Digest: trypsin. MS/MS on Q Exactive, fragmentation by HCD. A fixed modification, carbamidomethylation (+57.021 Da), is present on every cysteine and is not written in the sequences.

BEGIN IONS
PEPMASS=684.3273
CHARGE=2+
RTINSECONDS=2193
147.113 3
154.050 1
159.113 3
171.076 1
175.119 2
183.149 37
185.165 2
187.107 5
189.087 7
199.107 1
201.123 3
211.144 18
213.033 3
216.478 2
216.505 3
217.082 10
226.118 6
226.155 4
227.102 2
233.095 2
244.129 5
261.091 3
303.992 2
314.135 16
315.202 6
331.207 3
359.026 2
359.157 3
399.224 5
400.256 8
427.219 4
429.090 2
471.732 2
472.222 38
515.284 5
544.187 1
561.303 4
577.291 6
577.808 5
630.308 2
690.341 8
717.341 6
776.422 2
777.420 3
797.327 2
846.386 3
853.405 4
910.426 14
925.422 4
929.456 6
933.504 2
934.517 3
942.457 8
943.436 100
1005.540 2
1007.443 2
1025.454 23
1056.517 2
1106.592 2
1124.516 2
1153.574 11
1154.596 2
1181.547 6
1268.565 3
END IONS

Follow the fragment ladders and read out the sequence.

The precursor ion at m/z 684.3273 carries charge 2+, so its neutral mass is 1366.640 Da.

In the y series, reading runs from the C-terminus and begins at water plus a proton (19.018):
y1 175.119: +156.101 = R
y ion 331.207: +156.088 = possibly R, or G + V
y ion 561.303: +230.096 = possibly E + T, or M + V
y ion 690.341: +129.038 = E
y ion 853.405: +163.064 = Y
y ion 910.426: +57.021 = G
y ion 1025.454: +115.028 = D
y ion 1124.516: +99.062 = V
y ion 1181.547: +57.031 = G
y ion 1268.565: +87.018 = S
Last y ion to whole peptide (MH+): 99.08 = V

b ladder, read from the N-terminal end, beginning with a proton (1.007):
b2 187.107: +186.100 = possibly S + V
b3 244.129: +57.022 = G

From these steps alone: VSGVDGYE(230.096 Da)(156.088 Da)R.

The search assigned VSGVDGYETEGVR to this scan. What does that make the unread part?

- TE: calculated 230.090, observed 230.096
- GV: calculated 156.090, observed 156.088
Calculated mass 1366.636 Da; observed 1366.640 Da.

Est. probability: 0.99
Peak labels:
a2	159.113
y1	175.119
b2	187.107
b3-H2O	226.118
b3	244.129
y3	331.207
y5	561.303
y6	690.341
y7	853.405
y8	910.426
y9-H2O	1007.443
y9	1025.454
y10	1124.516
y11	1181.547
y12	1268.565